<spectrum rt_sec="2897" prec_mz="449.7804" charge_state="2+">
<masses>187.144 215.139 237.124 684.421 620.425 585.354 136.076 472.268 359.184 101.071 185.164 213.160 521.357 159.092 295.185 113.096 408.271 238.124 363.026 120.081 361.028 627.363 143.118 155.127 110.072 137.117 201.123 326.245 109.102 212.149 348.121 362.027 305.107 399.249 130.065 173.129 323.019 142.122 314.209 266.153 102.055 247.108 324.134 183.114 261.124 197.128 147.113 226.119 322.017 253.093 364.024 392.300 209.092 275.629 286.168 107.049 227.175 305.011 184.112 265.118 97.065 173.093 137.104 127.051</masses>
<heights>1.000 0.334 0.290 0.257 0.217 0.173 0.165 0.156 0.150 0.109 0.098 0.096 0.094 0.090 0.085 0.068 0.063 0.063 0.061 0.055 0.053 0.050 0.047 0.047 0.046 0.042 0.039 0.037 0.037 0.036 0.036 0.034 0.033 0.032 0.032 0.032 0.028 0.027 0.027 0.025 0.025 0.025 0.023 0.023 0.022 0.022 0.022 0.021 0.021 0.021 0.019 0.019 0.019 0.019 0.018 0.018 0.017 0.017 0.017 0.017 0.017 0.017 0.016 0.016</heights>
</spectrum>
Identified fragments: 155.13 = y1 | 212.15 = y2 | 359.18 = y3 | 472.27 = y4 | 585.35 = y5 | 684.42 = y6 | 215.14 = b2 | 314.21 = b3 | 137.12 = y1-H2O | 295.19 = y3-CH4SO | 408.27 = y4-CH4SO | 521.36 = y5-CH4SO | 620.43 = y6-CH4SO | 197.13 = b2-H2O | 187.14 = a2 | 185.16 = LV-CO internal | 213.16 = LV internal | 227.18 = LL internal | 326.25 = LVL internal
ID: TLVLLM(+15.99)GK(+8.01) - almost certain
PTMs: oxidation on M6 and a heavy SILAC label on K8
Chemical formula: C34[13C]6H75N7[15N]2O11S
Precursor mass error: +1.5 ppm
Matched intensity: 61%
Bond coverage: 6 of 7
Protein: Profilin-1 (PFN1, P07737)
Protein positions: 109-116
Observed mass: 897.546 Da

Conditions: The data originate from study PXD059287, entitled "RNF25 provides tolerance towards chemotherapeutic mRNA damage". The sample under study is from Homo sapiens. Experimental condition: strain: HAP1; material: cells; dose: 5 µM; time: 4 hours; extract: diGly (ubiquitin remnant) peptide enrichment. Digestion enzyme: trypsin. Mass spectrometer: Q Exactive Plus. Fragmentation method: HCD.